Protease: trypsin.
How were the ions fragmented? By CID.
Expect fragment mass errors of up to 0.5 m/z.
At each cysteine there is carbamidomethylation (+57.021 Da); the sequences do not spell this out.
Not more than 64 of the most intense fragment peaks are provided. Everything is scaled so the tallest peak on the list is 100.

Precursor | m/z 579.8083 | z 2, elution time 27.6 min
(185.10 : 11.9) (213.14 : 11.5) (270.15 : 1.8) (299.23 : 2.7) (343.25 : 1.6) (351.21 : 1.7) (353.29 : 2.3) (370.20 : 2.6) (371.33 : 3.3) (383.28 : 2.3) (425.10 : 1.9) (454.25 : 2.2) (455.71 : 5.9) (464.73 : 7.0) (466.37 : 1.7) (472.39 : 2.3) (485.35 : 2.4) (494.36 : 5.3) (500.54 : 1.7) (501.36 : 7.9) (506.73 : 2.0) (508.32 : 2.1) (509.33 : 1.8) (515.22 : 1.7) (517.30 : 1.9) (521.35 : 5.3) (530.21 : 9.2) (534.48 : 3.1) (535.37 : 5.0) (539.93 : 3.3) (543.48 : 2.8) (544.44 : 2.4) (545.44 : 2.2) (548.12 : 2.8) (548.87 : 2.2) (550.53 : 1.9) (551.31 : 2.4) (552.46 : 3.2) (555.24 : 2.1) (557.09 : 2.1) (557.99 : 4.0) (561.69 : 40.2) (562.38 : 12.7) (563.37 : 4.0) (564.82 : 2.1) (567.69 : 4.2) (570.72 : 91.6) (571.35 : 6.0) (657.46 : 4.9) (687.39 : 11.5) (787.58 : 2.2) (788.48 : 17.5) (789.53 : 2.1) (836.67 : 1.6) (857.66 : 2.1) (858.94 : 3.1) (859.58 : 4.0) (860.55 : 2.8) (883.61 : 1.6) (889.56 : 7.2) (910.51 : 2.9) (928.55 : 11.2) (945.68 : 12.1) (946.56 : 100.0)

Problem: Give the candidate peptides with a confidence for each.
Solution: VIGTTTTDASGK[+8.0142], probability 0.99

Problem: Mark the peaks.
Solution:
946.56: y10
570.72: prec-H2O++
788.48: y8
185.10: a2
213.14: b2
687.39: y7
928.55: y10-H2O
530.21: y11++
889.56: y9
371.33: b4
860.55: b9
299.23: y3
370.20: y4
485.35: y5
472.39: b5
454.25: b5-H2O